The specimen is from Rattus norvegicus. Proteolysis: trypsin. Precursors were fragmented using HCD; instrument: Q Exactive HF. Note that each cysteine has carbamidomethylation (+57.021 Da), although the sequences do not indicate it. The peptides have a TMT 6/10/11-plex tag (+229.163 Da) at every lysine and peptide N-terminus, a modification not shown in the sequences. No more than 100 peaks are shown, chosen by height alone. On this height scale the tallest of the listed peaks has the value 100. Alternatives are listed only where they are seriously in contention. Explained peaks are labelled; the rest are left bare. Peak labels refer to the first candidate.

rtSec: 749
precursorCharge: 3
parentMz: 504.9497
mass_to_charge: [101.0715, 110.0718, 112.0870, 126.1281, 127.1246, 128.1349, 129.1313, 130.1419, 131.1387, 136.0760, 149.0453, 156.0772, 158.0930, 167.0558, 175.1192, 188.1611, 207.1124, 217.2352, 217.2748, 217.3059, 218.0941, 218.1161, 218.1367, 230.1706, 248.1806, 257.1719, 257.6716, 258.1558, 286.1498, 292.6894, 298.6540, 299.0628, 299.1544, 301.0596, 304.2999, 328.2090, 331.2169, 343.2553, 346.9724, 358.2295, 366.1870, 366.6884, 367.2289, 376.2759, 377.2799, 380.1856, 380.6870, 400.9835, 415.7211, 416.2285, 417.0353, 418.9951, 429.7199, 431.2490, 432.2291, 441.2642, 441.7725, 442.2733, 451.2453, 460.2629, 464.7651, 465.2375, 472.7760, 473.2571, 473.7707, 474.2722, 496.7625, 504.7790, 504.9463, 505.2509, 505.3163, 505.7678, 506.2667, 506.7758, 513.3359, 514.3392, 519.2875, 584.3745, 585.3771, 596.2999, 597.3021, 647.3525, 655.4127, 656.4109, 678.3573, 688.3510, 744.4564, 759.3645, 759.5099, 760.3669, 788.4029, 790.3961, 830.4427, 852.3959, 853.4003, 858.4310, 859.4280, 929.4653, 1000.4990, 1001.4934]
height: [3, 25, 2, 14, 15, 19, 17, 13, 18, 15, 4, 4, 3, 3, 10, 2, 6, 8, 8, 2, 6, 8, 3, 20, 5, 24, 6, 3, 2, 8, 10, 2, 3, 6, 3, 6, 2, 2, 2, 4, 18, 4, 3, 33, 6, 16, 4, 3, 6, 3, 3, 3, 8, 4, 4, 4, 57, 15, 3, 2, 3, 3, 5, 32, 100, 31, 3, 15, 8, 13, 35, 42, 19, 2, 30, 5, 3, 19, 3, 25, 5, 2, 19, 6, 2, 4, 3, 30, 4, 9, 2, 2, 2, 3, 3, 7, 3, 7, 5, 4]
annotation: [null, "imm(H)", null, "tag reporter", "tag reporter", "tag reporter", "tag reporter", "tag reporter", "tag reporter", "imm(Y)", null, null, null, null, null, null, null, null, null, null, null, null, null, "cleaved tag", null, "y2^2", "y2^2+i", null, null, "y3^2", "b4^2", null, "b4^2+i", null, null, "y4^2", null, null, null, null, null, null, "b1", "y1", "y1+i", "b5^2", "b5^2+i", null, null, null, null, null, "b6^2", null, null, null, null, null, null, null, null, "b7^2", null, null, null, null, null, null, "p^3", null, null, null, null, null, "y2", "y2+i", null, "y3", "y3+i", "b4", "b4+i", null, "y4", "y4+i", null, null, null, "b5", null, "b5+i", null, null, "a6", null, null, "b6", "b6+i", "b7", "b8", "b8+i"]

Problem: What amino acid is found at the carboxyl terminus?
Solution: K, that is, lysine.

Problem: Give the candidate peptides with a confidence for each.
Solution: HGGDYVAAHK (confident, 99%)

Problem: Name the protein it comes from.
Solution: Protein OSCP1 (Oscp1, Q4QQS3), residues 223 to 232 (other genes whose proteins hold it: 1).

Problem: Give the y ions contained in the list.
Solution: y1, y2, y3 and y4.